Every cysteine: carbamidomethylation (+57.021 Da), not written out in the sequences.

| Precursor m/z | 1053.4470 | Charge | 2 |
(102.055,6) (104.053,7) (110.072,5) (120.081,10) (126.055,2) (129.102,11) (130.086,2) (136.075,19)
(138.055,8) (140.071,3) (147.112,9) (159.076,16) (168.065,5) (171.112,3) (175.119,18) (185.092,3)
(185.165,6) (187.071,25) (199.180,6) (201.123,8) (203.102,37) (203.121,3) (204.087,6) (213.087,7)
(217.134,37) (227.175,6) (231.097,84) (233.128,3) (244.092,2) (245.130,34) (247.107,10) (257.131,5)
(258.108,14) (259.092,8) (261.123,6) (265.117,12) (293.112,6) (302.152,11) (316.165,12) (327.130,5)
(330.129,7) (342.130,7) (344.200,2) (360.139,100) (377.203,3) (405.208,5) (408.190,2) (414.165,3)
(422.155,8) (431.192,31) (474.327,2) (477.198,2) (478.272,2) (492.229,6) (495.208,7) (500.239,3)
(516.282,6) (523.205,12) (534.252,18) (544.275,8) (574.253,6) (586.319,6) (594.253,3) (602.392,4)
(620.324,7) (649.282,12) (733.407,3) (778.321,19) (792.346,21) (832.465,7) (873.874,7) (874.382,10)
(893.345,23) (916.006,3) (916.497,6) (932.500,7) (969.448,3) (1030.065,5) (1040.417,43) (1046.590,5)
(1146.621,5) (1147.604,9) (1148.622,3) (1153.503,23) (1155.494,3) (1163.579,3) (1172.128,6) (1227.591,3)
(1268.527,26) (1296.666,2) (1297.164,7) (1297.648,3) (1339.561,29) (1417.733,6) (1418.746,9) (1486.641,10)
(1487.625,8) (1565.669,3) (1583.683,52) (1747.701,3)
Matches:
- TEEYPFADIFDEDETER, 99%
Modified residues: none | Chemical formula: C92H128N20O37 | Mass error: +2.1 ppm | Explained intensity: 72% | Protein match: Adenylate kinase 9 (AK9, Q5TCS8) | Location: 7-23 | Measured neutral mass: 2104.879 Da | Residues whose order the peaks leave open: T1-E2, T15-E16
Explained peaks: 102.055 = imm(E) | 120.081 = imm(F) | 136.075 = imm(Y) | 159.076 = AD-28 internal | 175.119 = y1 | 187.071 = AD internal | 203.102 = a2 | 213.087 = b2-18 | 217.134 = PF-28 internal | 231.097 = b2 | 233.128 = YP-28 internal | 245.130 = PF internal | 259.092 = EE internal | 261.123 = YP internal | 265.117 = EY-28 internal | 293.112 = EY internal | 316.165 = PFA internal | 342.130 = b3-18 | 360.139 = b3 | 405.208 = y3 | 408.190 = YPF internal | 422.155 = EEY internal | 431.192 = PFAD internal | 495.208 = a4 | 523.205 = b4 | 534.252 = y4 | 544.275 = PFADI internal | 649.282 = y5 | 778.321 = y6 | 792.346 = y13^2 | 873.874 = y14^2 | 874.382 = y14^2 M+1 | 893.345 = y7 | 1040.417 = y8 | 1153.503 = y9 | 1268.527 = y10 | 1339.561 = y11 | 1486.641 = y12 | 1565.669 = y13-18 | 1583.683 = y13

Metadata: In terms of species, the sample is from Homo sapiens. Sample details: material: ejaculated spermatozoa. The proteins underwent trypsin digestion. Fragmentation | HCD.